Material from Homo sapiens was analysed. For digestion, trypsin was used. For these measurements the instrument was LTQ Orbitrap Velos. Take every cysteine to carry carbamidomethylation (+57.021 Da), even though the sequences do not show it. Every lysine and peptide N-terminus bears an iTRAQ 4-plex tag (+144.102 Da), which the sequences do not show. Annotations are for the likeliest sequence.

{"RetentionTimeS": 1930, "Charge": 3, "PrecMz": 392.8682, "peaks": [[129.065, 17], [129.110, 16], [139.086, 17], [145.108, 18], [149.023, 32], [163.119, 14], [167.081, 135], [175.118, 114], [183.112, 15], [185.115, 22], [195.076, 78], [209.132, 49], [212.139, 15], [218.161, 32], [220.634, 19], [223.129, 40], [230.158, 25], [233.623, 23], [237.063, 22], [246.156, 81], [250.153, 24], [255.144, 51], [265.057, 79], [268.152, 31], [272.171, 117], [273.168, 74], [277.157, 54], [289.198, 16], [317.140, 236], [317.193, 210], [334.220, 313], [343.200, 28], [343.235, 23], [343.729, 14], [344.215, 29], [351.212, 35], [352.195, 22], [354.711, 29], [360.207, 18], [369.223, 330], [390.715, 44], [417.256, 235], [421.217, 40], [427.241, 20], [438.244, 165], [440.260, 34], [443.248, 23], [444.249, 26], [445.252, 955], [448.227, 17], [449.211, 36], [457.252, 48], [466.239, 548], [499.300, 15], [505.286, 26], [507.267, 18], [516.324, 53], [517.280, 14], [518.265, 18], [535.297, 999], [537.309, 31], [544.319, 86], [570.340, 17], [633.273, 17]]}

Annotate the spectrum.
ion	m/z
y(1) +R	175.12
y(2) +P	272.17
y(3) +P	369.22
y(3) 2+	185.12
y(5) +PS[Phospho]	633.27
y(5) 2+	317.14
b(1) +T	246.16
b(2) +A	317.19
b(3) +Q	445.25
b(4) +V	544.32
y(2)-NH3	255.14
y(3)-H2O	351.21
y(3)-NH3	352.20
y(4)-H3PO4	438.24
y(5)-H3PO4	535.30
y(5)-H3PO4 2+	268.15
b(3)-H2O	427.24
a(1)	218.16
a(2)	289.20
a(3)	417.26
a(4)	516.32
precursor-H3PO4 3+	360.21
internal PS[Phospho]-CO	237.06
internal PS[Phospho]	265.06
immonium R	129.11
cleaved tag	145.11

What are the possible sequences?
TAQVPS[Phospho]PPR (secure)